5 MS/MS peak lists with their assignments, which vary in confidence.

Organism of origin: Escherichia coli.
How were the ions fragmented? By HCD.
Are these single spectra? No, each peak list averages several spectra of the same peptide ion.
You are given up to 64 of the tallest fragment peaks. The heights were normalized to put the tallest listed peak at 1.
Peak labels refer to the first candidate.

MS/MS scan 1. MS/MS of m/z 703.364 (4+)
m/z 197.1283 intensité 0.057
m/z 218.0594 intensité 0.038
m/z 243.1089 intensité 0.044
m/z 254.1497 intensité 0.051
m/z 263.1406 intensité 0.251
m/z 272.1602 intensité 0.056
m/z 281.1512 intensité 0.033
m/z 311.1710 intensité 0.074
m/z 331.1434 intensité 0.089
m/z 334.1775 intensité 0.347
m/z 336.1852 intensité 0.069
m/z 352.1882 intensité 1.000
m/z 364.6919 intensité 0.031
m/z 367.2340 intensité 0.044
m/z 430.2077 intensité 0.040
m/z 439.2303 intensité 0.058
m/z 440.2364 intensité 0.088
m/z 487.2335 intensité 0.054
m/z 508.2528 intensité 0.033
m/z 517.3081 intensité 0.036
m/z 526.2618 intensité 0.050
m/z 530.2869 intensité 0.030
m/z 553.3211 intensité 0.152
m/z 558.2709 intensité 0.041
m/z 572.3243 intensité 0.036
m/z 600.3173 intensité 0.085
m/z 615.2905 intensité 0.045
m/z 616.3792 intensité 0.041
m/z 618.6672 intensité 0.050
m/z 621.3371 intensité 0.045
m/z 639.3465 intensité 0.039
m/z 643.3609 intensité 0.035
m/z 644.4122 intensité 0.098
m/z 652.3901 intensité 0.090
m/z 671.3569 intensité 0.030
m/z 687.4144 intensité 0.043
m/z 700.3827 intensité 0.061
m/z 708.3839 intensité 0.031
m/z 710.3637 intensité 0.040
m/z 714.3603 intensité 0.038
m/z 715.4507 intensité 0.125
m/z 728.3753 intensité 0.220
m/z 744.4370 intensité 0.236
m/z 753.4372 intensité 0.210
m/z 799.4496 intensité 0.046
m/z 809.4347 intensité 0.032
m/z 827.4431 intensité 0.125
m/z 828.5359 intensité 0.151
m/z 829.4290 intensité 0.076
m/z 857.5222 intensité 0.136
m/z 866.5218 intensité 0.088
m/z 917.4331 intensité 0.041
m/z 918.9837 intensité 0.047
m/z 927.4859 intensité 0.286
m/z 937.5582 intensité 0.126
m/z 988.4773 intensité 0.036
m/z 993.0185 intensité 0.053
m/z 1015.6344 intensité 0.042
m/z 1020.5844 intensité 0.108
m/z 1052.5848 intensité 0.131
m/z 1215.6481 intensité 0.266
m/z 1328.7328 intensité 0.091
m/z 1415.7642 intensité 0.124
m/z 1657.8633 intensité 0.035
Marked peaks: 440.24 y3+ +QHR, 553.32 y4+ +L, 652.39 y5+ +V, 753.44 y6+ +T, 866.52 y7+ +L, 937.56 y8+ +A, 1052.58 y9+ +D, 1215.65 y10+ +Y, 1328.73 y11+ +I, 1415.76 y12+ +S, 708.38 y12++, 1657.86 y14+ +NQ, 829.43 y14++, 618.67 y16+++ +PV, 918.98 y16-NH3++, 311.17 int PVN, 439.23 int PVNQ, 526.26 int PVNQS, 639.35 int PVNQSI
Top hit: C[+39.9949]GIVGIAGVM[+15.9949]PVNQSIYDALTVLQHR
Estimated confidence: 0.90
Explained intensity: 29%; Protein match: Amidophosphoribosyltransferase (purF, P0AG16)

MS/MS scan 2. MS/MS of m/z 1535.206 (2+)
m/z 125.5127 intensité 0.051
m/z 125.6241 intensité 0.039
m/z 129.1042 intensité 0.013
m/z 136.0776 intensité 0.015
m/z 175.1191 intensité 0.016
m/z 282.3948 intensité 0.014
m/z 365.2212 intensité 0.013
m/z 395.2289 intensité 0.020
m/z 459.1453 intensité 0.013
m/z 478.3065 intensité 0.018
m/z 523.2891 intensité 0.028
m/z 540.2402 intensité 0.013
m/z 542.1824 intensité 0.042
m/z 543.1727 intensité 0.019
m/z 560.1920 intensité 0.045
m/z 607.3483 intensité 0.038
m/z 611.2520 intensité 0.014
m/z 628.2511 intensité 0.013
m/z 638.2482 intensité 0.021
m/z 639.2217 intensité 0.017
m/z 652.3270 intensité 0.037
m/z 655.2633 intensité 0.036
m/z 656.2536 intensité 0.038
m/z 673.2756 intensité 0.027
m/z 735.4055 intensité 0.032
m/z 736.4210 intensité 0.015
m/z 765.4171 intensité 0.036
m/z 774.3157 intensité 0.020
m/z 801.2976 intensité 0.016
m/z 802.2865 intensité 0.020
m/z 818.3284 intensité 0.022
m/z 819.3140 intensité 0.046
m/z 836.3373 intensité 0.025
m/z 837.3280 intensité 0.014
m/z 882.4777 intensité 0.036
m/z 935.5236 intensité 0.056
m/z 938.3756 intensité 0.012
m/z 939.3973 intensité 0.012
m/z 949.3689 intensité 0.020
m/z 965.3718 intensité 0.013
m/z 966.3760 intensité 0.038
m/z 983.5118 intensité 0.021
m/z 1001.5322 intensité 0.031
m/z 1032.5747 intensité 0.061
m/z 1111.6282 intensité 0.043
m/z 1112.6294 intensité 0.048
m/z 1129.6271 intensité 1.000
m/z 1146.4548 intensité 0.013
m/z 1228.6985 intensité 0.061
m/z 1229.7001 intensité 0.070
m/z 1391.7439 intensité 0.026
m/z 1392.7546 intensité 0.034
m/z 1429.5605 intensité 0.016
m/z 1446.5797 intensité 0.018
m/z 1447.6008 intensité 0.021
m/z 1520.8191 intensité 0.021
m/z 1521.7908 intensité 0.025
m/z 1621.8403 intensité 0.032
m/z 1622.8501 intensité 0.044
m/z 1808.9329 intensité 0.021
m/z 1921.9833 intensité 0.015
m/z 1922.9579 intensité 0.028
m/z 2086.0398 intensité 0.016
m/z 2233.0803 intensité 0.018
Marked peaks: 395.23 y3+ +FTK, 523.29 y4+ +Q, 652.33 y5+ +E, 765.42 y6+ +L, 935.52 y8+ +GL, 1032.57 y9+ +P, 1129.63 y10+ +P, 1228.70 y11+ +V, 1391.74 y12+ +Y, 1520.82 y13+ +E, 1621.84 y14+ +T, 1922.96 y16+ +N[+0.9840]W, 2086.04 y17+ +Y, 2233.08 y18+ +F, 837.33 b7+, 129.10 y1-H2O+, 1111.63 y10-H2O+, 543.17 b5-H2O+, 656.25 b6-H2O+, 819.31 b7-H2O+, 966.38 b8-H2O+, 365.22 int PPGL, 478.31 int PPGLL, 607.35 int PPGLLE, 136.08 imm Y, 1112.63 y10-H2O+ isotope, 1229.70 y11+ isotope, 1392.75 y12+ isotope, 1622.85 y14+ isotope
Top hit: DDNN[+0.9840]TLYFYN[+0.9840]WTEYVPPGLLEQFTK
Estimated confidence: 0.50
Other possibilities: DDN[+0.9840]NTLYFYN[+0.9840]WTEYVPPGLLEQFTK [0.50]
Protein match: Spermidine/putrescine-binding periplasmic protein (potD, P0AFK9)

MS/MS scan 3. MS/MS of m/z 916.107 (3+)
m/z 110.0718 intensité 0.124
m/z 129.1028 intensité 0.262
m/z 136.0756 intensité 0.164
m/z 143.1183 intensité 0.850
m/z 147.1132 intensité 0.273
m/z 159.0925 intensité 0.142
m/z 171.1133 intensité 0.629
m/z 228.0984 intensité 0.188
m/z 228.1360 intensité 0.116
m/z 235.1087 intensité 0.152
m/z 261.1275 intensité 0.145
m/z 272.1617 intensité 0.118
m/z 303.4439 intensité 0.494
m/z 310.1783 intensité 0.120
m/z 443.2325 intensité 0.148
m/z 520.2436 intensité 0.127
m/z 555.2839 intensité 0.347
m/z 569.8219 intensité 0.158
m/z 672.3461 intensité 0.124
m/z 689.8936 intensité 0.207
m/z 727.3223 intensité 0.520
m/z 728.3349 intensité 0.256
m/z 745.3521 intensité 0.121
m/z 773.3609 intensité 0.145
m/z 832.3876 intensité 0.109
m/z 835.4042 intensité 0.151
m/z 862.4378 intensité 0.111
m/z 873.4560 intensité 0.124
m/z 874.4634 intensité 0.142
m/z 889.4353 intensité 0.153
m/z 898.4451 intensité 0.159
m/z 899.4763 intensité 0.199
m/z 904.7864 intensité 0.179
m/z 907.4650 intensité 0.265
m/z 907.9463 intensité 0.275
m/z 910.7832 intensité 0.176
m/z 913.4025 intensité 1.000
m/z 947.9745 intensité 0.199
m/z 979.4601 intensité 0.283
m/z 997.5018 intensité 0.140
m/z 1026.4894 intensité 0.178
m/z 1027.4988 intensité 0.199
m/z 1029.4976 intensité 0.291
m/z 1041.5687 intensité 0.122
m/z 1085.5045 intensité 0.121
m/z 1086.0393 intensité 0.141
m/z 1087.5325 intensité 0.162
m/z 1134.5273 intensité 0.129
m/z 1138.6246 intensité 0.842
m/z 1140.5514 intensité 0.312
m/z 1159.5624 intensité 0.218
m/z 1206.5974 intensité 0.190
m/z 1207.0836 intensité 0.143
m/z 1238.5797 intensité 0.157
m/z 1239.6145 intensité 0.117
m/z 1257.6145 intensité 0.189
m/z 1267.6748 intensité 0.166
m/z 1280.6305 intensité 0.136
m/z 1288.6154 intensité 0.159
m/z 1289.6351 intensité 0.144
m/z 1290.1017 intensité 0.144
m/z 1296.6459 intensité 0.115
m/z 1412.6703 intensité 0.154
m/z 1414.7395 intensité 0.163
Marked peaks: 147.11 y1+ +K, 310.18 y2+ +Y, 555.28 y5+ +GST, 727.32 y7+ +GD, 913.40 y8+ +W, 1026.49 y9+ +I, 1140.55 y10+ +N, 1239.61 y11+ +V, 1296.65 y12+ +G, 979.46 y18++, 1085.50 y20++ +LV, 1288.62 y24++, 171.11 b2+ +AV, 272.16 b3+ +T, 1206.60 b12+, 129.10 y1-H2O+, 672.35 b7-H2O+, 745.35 b15-H2O++, 1087.53 b21-H2O++, 1159.56 b23-H2O++, 143.12 a2+, 228.14 int NI, 261.13 int M[+15.9949]L, 136.08 imm Y, 159.09 imm W, 728.33 y7+ isotope, 1027.50 y9+ isotope
Top hit: AVTGTM[+15.9949]LVAAM[+15.9949]KEDGVNIWGDGSTYK
Estimated confidence: 0.99
Explained intensity: 51%; Protein match: Argininosuccinate synthase (argG, P0A6E4)

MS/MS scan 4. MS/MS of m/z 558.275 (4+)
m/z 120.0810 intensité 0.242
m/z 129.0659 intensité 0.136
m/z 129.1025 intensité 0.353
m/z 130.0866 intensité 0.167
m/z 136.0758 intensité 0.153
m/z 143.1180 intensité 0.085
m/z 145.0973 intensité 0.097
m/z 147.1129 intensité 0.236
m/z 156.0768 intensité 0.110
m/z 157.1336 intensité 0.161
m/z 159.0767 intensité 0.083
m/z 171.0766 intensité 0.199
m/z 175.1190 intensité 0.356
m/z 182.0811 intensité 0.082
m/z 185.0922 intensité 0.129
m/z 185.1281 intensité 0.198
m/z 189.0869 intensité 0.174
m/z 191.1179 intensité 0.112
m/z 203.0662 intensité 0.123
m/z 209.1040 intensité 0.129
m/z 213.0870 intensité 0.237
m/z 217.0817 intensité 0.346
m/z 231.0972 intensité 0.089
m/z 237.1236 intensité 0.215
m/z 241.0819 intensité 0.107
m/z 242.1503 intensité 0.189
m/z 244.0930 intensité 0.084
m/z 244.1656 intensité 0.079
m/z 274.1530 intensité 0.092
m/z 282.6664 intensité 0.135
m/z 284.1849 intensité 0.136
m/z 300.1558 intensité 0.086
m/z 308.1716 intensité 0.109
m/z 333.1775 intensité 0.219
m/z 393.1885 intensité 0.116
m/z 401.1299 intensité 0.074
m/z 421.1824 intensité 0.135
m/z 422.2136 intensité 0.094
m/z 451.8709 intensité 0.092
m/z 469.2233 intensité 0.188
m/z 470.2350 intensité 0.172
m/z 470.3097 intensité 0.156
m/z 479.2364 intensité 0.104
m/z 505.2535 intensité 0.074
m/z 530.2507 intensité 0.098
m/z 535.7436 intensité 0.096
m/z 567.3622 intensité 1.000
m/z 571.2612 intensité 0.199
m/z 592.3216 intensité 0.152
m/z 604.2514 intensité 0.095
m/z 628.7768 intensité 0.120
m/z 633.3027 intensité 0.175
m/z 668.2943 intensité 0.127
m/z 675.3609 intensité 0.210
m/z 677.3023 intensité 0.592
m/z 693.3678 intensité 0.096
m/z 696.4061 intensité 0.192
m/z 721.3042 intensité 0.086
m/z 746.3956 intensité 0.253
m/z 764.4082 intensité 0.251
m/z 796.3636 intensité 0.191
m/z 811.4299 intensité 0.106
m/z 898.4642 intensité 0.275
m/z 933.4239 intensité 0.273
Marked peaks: 147.11 y1+ +K, 333.18 y3+ +GE, 470.24 y4+ +H, 633.30 y5+ +Y, 796.36 y6+ +Y, 933.42 y7+ +H, 535.74 y8++ +H, 571.26 y9++ +A, 628.78 y10++ +D, 677.30 y11++ +P, 451.87 y11+++, 308.17 b3+ +AVH, 422.21 b4+ +N, 479.24 b5+ +G, 592.32 b6+ +L, 693.37 b7+ +T, 764.41 b8+ +A, 129.10 y1-H2O+, 130.09 y1-NH3+, 668.29 y11-H2O++, 675.36 b7-H2O+, 746.40 b8-H2O+, 143.12 a2+, 421.18 int PDAH, 721.30 int PDAHHY, 136.08 imm Y
Top hit: AVHNGLTAIPDAHHYYHGEK
Estimated confidence: 0.99
Explained intensity: 42%; Protein match: Glycerol dehydrogenase (gldA, P0A9S5)

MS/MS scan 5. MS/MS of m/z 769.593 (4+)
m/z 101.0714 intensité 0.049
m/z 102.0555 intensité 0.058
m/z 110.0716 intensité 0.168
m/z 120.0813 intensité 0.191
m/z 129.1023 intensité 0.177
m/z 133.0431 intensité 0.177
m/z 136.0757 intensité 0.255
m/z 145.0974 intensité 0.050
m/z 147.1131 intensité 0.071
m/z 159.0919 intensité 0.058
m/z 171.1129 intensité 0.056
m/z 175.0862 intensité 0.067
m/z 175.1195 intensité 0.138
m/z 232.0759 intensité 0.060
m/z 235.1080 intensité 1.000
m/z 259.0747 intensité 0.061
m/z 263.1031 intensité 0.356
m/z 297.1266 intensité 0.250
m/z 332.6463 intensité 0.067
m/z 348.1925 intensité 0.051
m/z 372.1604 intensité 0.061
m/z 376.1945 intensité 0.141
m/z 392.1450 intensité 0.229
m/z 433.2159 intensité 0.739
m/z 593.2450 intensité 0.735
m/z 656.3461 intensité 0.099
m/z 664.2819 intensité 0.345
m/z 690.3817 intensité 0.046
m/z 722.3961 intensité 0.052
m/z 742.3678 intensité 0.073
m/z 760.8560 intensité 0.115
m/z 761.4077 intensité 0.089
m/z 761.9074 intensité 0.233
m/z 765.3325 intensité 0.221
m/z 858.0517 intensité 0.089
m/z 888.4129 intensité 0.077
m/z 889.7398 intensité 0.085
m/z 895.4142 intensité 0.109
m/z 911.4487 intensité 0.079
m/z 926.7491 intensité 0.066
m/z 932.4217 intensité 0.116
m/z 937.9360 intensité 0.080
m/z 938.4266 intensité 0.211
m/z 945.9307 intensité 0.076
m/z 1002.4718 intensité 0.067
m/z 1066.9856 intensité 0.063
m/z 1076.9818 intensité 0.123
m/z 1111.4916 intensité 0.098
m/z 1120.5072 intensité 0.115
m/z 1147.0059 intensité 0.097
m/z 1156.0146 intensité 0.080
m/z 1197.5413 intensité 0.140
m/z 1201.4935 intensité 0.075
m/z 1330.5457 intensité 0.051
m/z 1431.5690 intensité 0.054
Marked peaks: 175.12 y1+ +R, 376.19 y4+ +GSG, 433.22 y5+ +G, 593.25 y6+ +C[+57.0215], 297.13 y6++, 664.28 y7+ +A, 332.65 y7++, 765.33 y8+ +T, 1201.49 y12+, 1330.55 y13+ +E, 1431.57 y14+ +T, 895.41 y25+++, 938.43 y26+++ +E, 263.10 b2+ +DF, 392.15 b3+ +E, 937.94 b16++, 1076.98 b18++ +YD, 1120.51 b19++ +S, 1156.01 b20++ +A, 1111.49 b19-H2O++, 1147.01 b20-H2O++, 1197.54 b21-H2O++, 235.11 a2+, 171.11 int GI, 232.08 int AC[+57.0215], 102.06 imm E, 110.07 imm H, 120.08 imm F, 133.04 imm C(cam), 136.08 imm Y
Top hit: DFELNGGIRLDNYHTEYDSATAC[+57.0215]GGSGR
Estimated confidence: 0.99
Explained intensity: 76%; Protein match: Catecholate siderophore receptor Fiu (fiu, P75780)